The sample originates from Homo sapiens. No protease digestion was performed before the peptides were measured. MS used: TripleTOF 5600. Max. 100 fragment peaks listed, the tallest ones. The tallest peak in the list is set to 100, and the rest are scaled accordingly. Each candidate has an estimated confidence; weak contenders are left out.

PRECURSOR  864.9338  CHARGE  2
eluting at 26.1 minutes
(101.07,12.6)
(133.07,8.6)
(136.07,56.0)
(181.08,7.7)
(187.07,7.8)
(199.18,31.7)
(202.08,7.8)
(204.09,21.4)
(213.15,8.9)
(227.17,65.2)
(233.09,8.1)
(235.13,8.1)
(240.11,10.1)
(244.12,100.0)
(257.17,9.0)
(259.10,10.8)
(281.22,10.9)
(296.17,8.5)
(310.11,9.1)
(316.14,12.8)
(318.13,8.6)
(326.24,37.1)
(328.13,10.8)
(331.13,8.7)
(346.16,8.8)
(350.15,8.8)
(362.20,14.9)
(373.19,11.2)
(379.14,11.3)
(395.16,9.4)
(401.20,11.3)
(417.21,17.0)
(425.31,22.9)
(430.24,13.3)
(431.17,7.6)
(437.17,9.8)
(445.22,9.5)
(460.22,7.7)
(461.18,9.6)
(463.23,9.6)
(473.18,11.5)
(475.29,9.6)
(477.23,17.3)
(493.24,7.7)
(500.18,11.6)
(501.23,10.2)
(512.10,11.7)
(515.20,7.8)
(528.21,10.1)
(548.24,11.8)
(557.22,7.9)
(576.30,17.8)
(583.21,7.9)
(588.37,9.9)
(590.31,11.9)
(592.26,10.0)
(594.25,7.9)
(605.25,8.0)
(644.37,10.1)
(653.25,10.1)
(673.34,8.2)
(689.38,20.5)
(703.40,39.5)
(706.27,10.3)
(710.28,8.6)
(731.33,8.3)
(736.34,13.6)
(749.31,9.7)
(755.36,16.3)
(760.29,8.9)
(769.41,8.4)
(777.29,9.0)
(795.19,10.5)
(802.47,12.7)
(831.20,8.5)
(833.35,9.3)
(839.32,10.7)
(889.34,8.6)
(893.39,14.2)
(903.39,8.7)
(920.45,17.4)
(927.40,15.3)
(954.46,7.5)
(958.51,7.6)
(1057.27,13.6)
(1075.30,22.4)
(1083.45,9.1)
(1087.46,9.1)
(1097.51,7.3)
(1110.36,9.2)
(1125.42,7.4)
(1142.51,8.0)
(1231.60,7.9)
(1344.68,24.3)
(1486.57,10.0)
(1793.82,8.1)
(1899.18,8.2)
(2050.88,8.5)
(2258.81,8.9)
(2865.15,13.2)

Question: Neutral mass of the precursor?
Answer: Result 1727.853 Da; calc: (m/z − 1.00728) × 2.

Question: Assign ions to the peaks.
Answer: b2 = 227.17, imm(Y) = 136.07, b6 = 703.40, b3 = 326.24, a2 = 199.18, b12-H2O = 1344.68, b4 = 425.31, y2 = 204.09, internal VVYD = 477.23, internal DVT = 316.14, b7 = 802.47, b5 = 588.37, y4-NH3 = 437.17, internal IVVY = 475.29, y2-NH3 = 187.07, internal DVTD = 431.17

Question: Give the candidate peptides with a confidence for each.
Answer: IIVVYDVTDQESYAN
Chance of being right: 99%
Other contenders: none

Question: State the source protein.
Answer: Ras-related protein Rab-1B (RAB1B, Q9H0U4), residues 84 to 98.